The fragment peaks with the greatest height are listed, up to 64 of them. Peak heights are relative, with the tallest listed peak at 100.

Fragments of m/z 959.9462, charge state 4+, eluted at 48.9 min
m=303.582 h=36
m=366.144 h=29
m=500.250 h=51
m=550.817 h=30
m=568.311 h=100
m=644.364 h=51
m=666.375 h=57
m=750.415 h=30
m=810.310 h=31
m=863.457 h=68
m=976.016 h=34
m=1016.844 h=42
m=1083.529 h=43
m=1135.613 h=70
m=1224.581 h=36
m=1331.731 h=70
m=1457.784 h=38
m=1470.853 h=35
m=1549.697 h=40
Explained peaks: 644.364 [y(6)], 1135.613 [y(11)], 568.311 [y(11)^2], 1331.731 [y(13) +PV], 666.375 [y(13)^2], 750.415 [y(15)^2 +PA], 863.457 [y(17)^2 +PE], 976.016 [y(20)^2 +GPA], 1016.844 [y(30)^3], 1083.529 [y(32)^3 +AE]
Likeliest peptide: SDQEEAEGQQAEEDKPDGPAPEPAPVPASHVGGELIR
Conf.: weak
Observed mass: 3835.756 Da

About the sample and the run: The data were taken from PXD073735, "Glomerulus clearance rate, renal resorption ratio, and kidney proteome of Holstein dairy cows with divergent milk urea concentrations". The origin of the sample is Bos taurus. Sample details: strain: German Holstein; material: kidney cortex and medulla; medium: total mixed ration, 15% crude protein. Proteins were digested with trypsin. Which instrument? Q Exactive HF.